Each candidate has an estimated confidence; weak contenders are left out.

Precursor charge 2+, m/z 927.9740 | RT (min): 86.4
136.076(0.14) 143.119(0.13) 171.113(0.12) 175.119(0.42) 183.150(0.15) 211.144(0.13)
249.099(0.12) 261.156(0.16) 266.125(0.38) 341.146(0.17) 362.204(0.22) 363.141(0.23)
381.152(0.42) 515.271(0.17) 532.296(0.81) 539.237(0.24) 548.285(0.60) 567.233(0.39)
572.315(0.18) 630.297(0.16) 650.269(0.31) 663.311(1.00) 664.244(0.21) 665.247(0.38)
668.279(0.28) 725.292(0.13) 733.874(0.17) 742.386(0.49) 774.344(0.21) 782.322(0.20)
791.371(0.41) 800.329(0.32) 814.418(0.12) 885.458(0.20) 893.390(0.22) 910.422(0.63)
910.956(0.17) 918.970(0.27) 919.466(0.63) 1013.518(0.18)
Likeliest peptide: GLSNPNELQAAIDSNRR
Posterior probability: 0.90
Modifications: none
Error: -0.5 ppm
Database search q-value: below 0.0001
Explained peaks:
mz,ion
143.119,a2+
171.113,b2+
175.119,y1+
341.146,internal-PNE
515.271,y4-NH3+
532.296,y4+
572.315,y10++
630.297,y5-NH3+
733.874,y13-NH3++
742.386,y13++
814.418,y7-NH3+
885.458,y8-NH3+
918.970,precursor-H2O++
919.466,precursor-NH3++
1013.518,y9-NH3+

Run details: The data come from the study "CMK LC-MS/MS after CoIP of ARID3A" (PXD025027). The origin of the sample is Homo sapiens. Recorded for this sample: strain: CMK; health: myeloid leukemia of Down syndrome (cell line); extract: anti-ARID3A pull-down. The proteins had been digested by trypsin. Acquisition details: instrument Q Exactive HF, fragmentation HCD.